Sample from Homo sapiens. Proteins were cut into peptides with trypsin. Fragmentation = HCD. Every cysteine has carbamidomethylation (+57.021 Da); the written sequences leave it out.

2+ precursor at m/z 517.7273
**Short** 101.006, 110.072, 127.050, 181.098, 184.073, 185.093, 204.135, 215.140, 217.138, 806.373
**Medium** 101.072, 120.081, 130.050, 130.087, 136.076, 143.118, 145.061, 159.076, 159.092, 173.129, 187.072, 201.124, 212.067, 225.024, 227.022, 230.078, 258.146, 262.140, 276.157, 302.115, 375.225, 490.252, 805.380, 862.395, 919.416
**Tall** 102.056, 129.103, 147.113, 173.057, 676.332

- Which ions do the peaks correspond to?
    147.113 y1 +K
  276.157 y2 +E
  375.225 y3 +V
  490.252 y4 +D
  676.332 y5 +W
  805.380 y6 +E
  862.395 y7 +G
  919.416 y8 +G
  173.057 b2 +N[Deamidated]G
  230.078 b3 +G
  129.103 y1-H2O
  130.087 y1-NH3
  258.146 y2-H2O
  212.067 b3-H2O
  145.061 a2
  159.076 int. GE-CO
  187.072 int. GE
  302.115 int. WD
  102.056 imm. E
  159.092 imm. W

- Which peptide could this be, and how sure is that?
  N[Deamidated]GGEWDVEK (99%)

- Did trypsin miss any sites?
  No.

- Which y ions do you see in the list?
  y1, y2, y3, y4, y5, y6, y7 and y8.

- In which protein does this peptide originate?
  Protein DOP1B (DOP1B, Q9Y3R5), residues 726 to 734.

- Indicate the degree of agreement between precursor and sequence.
  Since the calculated m/z is 517.7249, the error works out to +4.6 ppm.